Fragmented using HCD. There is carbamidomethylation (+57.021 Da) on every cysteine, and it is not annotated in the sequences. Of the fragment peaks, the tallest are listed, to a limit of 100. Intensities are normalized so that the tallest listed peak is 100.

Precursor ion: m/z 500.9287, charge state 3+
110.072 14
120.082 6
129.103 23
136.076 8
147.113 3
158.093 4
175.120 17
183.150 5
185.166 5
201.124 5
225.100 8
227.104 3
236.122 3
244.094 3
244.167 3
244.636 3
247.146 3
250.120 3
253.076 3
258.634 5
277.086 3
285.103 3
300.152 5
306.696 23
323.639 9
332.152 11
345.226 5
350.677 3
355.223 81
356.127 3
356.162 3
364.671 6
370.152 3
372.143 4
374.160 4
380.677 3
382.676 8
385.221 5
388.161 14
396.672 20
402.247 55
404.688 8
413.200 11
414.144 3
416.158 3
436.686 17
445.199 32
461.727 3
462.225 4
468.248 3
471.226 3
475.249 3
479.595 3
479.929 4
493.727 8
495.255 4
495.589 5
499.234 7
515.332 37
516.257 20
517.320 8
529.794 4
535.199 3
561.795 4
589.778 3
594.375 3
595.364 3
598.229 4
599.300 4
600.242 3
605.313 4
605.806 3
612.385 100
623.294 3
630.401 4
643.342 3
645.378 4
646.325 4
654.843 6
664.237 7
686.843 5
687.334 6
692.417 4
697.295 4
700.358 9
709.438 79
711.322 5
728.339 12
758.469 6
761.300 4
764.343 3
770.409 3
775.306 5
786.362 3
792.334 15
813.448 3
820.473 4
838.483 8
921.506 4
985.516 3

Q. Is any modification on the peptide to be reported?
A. Yes, as follows: oxidation on M5.

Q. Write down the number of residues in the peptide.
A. Its length is 13 residues.

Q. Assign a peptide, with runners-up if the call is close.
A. KYSHM[+15.9949]EPPLGGLR
Match probability: 0.99

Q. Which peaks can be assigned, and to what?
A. {"H immonium": 110.072, "Y immonium": 136.076, "y1-NH3": 158.093, "y1": 175.120, "int. SH": 225.100, "int. EP": 227.104, "b4-NH3²⁺": 250.120, "b4²⁺": 258.634, "int. M[+15.9949]E": 277.086, "int. HM[+15.9949]": 285.103, "y6²⁺": 306.696, "b5-NH3²⁺": 323.639, "b5²⁺": 332.152, "y3": 345.226, "y7²⁺": 355.223, "y4-NH3": 385.221, "b6-NH3²⁺": 388.161, "b6²⁺": 396.672, "y4": 402.247, "int. HM[+15.9949]E": 414.144, "b7-NH3²⁺": 436.686, "b7²⁺": 445.199, "precursor-CH4SO³⁺": 479.595, "precursor-CH4SO³⁺ isotope": 479.929, "b8²⁺": 493.727, "precursor-NH3³⁺": 495.255, "precursor-NH3³⁺ isotope": 495.589, "b4-NH3": 499.234, "y5": 515.332, "b4": 516.257, "y10-CH4SO²⁺": 529.794, "int. YSHM[+15.9949]": 535.199, "y10²⁺": 561.795, "y6-NH3": 595.364, "b5-CH4SO": 599.300, "y11²⁺": 605.313, "y6": 612.385, "y12-CH4SO²⁺": 654.843, "y12²⁺": 686.843, "y7-NH3": 692.417, "y7": 709.438, "b6-CH4SO": 728.339, "a6": 764.343, "b6-NH3": 775.306, "b6": 792.334, "y8-H2O": 820.473, "y8": 838.483, "y9": 985.516}